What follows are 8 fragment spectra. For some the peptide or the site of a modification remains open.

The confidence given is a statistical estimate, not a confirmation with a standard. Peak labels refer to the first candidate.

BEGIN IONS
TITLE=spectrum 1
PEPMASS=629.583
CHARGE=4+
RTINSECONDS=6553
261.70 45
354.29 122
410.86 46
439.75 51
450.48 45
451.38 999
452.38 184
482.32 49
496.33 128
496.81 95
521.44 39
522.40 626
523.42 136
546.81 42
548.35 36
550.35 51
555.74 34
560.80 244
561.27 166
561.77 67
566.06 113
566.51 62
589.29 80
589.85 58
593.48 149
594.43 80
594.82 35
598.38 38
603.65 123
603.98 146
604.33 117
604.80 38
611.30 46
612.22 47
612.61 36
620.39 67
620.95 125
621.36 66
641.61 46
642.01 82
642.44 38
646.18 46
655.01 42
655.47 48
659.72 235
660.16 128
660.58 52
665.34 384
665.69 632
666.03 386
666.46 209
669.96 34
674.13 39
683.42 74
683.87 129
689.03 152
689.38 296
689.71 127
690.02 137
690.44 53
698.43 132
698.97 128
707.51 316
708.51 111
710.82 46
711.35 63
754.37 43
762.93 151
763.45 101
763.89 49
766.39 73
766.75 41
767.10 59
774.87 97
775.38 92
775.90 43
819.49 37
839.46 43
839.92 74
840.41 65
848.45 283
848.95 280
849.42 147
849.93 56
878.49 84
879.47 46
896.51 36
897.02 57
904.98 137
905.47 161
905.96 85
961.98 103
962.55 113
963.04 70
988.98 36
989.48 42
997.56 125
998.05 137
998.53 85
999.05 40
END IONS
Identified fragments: y1 +K(itraq8) at 451.38 | y2 +A at 522.40 | y3 +A at 593.48 | y4 +N at 707.51 | y4(2+) at 354.29 | y10(2+) at 698.43 | y11(2+) +E at 762.93 | b8 at 878.49 | b9(2+) +L at 496.33 | b10(2+) +E at 560.80 | b11(2+) +G at 589.29 | b14(2+) +NEQ at 774.87 | b15(2+) +F at 848.45 | b16(2+) +I at 904.98 | b17(2+) +N at 961.98 | b18(2+) +A at 997.56 | y1 iso1 at 452.38 | y2 iso1 at 523.42 | y4 iso1 at 708.51 | b8 iso1 at 879.47
ID: LGEHNIDVLEGNEQFINAAK(itraq8), 99%

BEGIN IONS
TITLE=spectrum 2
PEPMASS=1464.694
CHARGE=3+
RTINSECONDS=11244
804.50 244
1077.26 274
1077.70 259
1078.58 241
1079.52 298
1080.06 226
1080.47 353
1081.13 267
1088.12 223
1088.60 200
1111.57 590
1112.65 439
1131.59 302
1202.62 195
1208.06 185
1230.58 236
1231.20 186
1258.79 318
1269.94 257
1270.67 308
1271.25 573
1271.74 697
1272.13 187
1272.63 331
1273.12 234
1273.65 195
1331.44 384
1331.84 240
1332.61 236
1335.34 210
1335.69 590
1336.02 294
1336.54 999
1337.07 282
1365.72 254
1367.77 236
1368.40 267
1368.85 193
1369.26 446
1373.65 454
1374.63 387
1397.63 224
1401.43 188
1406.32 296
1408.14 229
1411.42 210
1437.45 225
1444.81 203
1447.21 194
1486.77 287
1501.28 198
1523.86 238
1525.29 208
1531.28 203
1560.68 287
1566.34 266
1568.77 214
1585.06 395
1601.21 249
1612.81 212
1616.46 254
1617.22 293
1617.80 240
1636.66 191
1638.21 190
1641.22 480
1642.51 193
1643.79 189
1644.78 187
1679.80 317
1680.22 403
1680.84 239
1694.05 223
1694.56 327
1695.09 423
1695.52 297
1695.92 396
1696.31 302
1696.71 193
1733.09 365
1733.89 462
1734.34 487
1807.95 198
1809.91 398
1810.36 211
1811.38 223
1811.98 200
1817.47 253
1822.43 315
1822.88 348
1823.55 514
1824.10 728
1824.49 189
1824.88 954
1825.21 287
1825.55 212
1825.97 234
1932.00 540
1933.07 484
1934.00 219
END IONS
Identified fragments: y9 at 1111.57 | y10 +F at 1258.79 | y11 +D at 1373.65 | y12 +I at 1486.77 | y30(2+) at 1695.09 | b5 at 804.50 | b8 +PTE at 1131.59 | b9 +A at 1202.62 | b10 +E at 1331.84 | b11 +L at 1444.81 | b15 at 1932.00 | b29-H2O(2+) at 1679.80 | y9 iso1 at 1112.65 | y11 iso1 at 1374.63 | b15 iso1 at 1933.07
ID: (itraq8)-SLGQNPTEAELQDMINEVDADGNGTIDFPEFLTMM(ox)AR at M+2, 40% or (itraq8)-SLGQNPTEAELQDMINEVDADGNGTIDFPEFLTM(ox)MAR at M+2, 30% or (itraq8)-SLGQNPTEAELQDMINEVDADGN(deam)GTIDFPEFLTM(ox)MAR at M+1, 15%

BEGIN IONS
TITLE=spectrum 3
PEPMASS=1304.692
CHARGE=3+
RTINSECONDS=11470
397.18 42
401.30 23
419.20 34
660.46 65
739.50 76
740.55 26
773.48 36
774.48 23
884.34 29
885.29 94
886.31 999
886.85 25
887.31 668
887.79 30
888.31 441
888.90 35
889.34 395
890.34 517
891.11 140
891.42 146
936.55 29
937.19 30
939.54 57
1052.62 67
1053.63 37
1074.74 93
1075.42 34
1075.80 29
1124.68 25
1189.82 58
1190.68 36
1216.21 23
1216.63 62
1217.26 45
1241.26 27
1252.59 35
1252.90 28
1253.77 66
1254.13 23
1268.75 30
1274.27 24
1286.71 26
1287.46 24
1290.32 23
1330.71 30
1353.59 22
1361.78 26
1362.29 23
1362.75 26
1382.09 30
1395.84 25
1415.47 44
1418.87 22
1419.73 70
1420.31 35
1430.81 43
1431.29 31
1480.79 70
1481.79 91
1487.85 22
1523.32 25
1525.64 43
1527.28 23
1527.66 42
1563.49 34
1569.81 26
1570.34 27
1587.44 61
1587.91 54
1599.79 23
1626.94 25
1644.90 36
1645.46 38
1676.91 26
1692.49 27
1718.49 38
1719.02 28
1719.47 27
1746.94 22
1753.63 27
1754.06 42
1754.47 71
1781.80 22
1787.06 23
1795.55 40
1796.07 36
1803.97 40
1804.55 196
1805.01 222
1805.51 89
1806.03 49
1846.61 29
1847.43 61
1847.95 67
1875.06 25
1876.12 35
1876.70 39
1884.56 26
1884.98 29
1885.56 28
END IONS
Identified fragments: no ion series assigned
ID: no confident match

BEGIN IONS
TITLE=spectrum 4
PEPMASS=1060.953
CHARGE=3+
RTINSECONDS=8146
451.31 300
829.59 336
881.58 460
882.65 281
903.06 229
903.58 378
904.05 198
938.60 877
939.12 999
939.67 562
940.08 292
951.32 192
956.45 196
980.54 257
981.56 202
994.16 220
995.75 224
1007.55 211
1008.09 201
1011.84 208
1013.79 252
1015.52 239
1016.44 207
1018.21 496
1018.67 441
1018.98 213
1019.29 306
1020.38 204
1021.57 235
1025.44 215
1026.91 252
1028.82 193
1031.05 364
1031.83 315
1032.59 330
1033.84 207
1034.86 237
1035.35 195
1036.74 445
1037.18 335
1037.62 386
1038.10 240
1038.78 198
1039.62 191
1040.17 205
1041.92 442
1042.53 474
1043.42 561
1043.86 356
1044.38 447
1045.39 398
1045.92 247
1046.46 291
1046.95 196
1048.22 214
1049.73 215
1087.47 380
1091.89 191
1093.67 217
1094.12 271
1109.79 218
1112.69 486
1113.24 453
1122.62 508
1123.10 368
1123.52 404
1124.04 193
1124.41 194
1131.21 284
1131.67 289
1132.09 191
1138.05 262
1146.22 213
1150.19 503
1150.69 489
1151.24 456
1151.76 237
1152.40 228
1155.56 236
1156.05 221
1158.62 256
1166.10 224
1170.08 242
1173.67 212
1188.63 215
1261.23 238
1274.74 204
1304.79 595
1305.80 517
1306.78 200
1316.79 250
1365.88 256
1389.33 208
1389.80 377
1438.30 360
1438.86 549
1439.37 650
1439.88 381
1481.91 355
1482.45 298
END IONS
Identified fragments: y1 +K(itraq8) at 451.31 | y5 at 881.58 | y9 at 1304.79 | y19(2+) at 1188.63 | b13(2+) at 829.59 | b15(2+) +FA at 938.60 | b17(2+) +PV at 1036.74 | b18(2+) +N at 1093.67 | b19(2+) +I at 1150.19 | y5 iso1 at 882.65 | y9 iso1 at 1305.80
ID: (itraq8)-VETGILRPGMVVTFAPVNITTEVK(itraq8) at M+1, 40% or (itraq8)-VETGILRPGMVVTFAPVN(deam)ITTEVK(itraq8), 15%
The extra dalton could be deamidation or an isotope peak.

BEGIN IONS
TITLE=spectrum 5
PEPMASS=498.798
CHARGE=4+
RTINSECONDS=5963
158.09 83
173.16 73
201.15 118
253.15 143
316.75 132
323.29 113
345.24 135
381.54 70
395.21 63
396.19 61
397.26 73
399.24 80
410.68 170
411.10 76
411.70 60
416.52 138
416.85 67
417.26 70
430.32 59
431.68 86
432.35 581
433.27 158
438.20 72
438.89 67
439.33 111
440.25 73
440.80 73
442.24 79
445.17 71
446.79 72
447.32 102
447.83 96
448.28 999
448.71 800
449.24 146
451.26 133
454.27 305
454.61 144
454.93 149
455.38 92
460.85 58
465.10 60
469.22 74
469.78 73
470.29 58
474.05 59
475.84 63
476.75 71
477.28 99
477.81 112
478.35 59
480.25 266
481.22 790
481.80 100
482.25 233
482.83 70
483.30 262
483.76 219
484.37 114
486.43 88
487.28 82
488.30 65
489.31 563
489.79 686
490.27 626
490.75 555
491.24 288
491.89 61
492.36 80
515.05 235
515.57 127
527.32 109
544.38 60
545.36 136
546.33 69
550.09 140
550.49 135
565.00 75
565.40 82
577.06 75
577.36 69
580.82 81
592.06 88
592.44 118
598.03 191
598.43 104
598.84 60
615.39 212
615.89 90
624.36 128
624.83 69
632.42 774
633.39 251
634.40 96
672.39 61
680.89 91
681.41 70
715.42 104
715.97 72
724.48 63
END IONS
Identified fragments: y3 +VAR at 345.24 | y4 +S at 432.35 | y5 +I at 545.36 | y6 +S at 632.42 | y12(3+) at 489.31 | b2 +SL at 201.15 | b9(2+) at 580.82 | b11(2+) +SI at 680.89 | y6-NH3 or b10-H2O(2+) at 615.39 | y4 iso1 at 433.27 | y6 iso1 at 633.39
ID: SLVNLGGSK(itraq8)SISISVAR, 99%

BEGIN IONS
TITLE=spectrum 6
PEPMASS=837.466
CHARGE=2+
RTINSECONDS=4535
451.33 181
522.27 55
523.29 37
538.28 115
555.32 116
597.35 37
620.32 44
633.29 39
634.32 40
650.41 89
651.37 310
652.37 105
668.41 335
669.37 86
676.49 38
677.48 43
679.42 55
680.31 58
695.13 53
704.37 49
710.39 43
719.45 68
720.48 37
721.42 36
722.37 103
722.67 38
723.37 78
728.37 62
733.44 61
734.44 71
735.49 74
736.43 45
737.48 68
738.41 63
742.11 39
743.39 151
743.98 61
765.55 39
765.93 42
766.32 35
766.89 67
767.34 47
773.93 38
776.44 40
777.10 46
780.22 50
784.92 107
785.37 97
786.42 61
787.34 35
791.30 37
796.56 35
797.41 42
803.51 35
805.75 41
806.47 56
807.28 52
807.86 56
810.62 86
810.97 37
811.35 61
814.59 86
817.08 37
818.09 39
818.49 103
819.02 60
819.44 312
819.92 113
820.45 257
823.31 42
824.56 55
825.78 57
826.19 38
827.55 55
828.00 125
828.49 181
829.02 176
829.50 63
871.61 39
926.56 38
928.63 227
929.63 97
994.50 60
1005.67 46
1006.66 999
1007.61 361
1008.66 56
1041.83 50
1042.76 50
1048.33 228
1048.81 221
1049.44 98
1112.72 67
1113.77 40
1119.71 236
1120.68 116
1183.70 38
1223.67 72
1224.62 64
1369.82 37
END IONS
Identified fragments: y1 +K(itraq8) at 451.33 | y4 +GAA at 650.41 | y8 at 1006.66 | y9 +I at 1119.71 | b6 at 555.32 | b7 +I at 668.41 | b8 +P at 765.55 | b14 at 1223.67 | y5-H2O at 733.44 | y5-NH3 at 734.44 | b6-NH3 at 538.28 | b7-NH3 at 651.37 | b9-H2O at 818.49 | b9-NH3 at 819.44 | precursor-H2O(2+) at 828.49 | b7-NH3 iso1 at 652.37 | b7 iso1 at 669.37 | y8 iso1 at 1007.61 | y9 iso1 at 1120.68 | b14 iso1 at 1224.62
ID: GAAQNIIPASTGAAK(itraq8), 90%

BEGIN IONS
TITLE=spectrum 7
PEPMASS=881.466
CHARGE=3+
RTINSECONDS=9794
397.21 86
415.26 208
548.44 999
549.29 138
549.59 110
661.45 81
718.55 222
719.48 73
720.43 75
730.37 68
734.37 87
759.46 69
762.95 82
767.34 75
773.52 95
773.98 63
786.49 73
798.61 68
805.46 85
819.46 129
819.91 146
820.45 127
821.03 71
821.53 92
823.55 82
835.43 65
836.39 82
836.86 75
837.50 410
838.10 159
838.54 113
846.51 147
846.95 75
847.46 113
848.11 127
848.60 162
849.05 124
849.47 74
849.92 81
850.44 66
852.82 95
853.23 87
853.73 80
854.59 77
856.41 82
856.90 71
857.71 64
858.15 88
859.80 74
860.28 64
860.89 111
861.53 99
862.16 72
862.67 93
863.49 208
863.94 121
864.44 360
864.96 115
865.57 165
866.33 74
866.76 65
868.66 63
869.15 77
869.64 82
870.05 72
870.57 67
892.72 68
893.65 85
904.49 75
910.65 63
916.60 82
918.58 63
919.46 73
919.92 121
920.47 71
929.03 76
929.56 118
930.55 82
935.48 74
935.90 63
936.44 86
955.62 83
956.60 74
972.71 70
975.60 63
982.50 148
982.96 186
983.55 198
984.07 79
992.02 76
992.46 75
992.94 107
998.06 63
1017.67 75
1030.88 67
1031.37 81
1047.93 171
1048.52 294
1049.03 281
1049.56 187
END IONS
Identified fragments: y2 +PK(itraq8) at 548.44 | y3 +L at 661.45 | y4 +G at 718.55 | y5 +S at 805.46 | y6 +S at 892.72 | y11(2+) at 762.95 | y12(2+) +A at 798.61 | y13(2+) +M at 864.44 | b9 at 916.60 | b15(2+) at 819.46 | y2 iso1 at 549.29 | y4 iso1 at 719.48
ID: VAMQDATAQMAMLQFISSGLPK(itraq8), 70%

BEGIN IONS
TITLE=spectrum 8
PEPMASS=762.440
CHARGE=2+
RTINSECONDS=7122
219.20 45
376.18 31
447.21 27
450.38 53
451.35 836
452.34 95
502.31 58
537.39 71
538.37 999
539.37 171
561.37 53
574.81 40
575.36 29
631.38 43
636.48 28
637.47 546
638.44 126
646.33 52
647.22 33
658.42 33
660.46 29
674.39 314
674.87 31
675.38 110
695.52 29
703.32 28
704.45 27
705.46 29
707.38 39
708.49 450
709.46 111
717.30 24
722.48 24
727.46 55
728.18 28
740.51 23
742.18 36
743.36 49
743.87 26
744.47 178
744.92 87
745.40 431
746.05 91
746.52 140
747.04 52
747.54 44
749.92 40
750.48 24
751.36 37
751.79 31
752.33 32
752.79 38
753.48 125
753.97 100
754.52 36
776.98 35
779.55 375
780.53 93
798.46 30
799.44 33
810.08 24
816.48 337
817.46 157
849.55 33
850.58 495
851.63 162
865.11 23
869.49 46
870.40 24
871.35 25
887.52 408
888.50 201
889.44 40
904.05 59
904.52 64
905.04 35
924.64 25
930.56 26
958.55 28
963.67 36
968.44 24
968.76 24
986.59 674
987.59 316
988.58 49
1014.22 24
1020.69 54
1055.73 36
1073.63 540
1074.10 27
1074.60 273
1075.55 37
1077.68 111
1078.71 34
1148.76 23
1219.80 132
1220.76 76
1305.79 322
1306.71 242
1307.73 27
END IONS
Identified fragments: y1 +K(itraq8) at 451.35 | y2 +S at 538.37 | y3 +V at 637.47 | y4 +A at 708.49 | y5 +A at 779.55 | y6 +A at 850.58 | y7 +I at 963.67 | y8 +G at 1020.69 | y9 +G at 1077.68 | y10 +A at 1148.76 | b3 +DFL at 376.18 | b4 +A at 447.21 | b6 +GG at 561.37 | b7 +I at 674.39 | b8 +A at 745.40 | b9 +A at 816.48 | b10 +A at 887.52 | b11 +V at 986.59 | b12 +S at 1073.63 | b8-H2O at 727.46 | b9-H2O at 798.46 | b10-H2O at 869.49 | a11 at 958.55 | precursor-H2O(2+) at 753.48 | y1 iso1 at 452.34 | y2 iso1 at 539.37 | y3 iso1 at 638.44 | y4 iso1 at 709.46 | y5 iso1 at 780.53 | b9 iso1 at 817.46 | y6 iso1 at 851.63 | b10-H2O iso1 at 870.40 | b10 iso1 at 888.50 | b11 iso1 at 987.59 | y9 iso1 at 1078.71
ID: DFLAGGIAAAVSK(itraq8), 99%

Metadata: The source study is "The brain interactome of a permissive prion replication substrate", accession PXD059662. Origin (species): Mus musculus. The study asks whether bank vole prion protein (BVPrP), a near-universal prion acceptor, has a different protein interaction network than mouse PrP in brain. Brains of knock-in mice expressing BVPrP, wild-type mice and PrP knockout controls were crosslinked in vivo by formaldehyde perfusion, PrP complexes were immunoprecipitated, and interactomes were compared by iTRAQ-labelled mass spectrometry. Experimental condition: material: brain; treatment: in vivo formaldehyde crosslinking (transcardiac perfusion); extract: anti-PrP immunoprecipitation eluate (HuM-D18 Fab), tryptic peptides. Protease for the digest: trypsin. Mass spectrometer: Orbitrap Fusion. Fragmentation method: CID. Expect fragment mass errors of up to 0.5 m/z.